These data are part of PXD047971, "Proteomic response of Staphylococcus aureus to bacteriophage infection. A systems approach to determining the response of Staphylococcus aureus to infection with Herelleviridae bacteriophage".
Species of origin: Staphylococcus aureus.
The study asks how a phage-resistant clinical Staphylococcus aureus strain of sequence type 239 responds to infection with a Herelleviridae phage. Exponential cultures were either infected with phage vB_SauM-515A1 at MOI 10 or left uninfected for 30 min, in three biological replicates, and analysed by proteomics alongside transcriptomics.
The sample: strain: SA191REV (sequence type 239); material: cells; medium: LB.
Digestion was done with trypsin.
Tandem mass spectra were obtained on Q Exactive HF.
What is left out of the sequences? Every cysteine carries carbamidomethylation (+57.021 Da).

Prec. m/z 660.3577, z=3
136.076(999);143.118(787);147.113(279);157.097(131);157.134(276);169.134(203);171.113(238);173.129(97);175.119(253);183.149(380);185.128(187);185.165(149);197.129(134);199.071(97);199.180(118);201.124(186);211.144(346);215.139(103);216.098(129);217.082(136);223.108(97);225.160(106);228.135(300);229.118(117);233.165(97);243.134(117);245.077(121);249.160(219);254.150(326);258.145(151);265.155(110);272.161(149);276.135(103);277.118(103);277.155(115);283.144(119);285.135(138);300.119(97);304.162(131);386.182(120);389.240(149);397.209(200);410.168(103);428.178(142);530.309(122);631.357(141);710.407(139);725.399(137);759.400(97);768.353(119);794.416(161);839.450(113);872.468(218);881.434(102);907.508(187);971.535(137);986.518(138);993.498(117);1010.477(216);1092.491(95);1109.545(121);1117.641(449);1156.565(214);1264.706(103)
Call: GIVGSETAFPLLYTHFVK
Confidence in the match: 0.99
Modified residues: none | Molecular formula: C95H143N21O25 | Theoretical neutral mass: 1978.0564 Da | Matched intensity: 33% | Bonds covered: 9 of 17 | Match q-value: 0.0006 | From protein: Dihydroorotase (pyrC, P65905) | Residues: 322-339 | Protein's organism: Staphylococcus aureus | Measured neutral mass: 1978.051 Da | Order not shown by the fragments: G1-I2, V3-A8, P10-L11, F16-V17
Ion assignments: immonium Y 136.08; a2+ 143.12; y9+ 1117.64; y1+ 147.11; b2+ 171.11; y7+ 907.51; y6+ 794.42; y5+ 631.36; internal PLLYTH 725.40; y3++ 197.13; y4+ 530.31; internal THF 386.18; y10+ 1264.71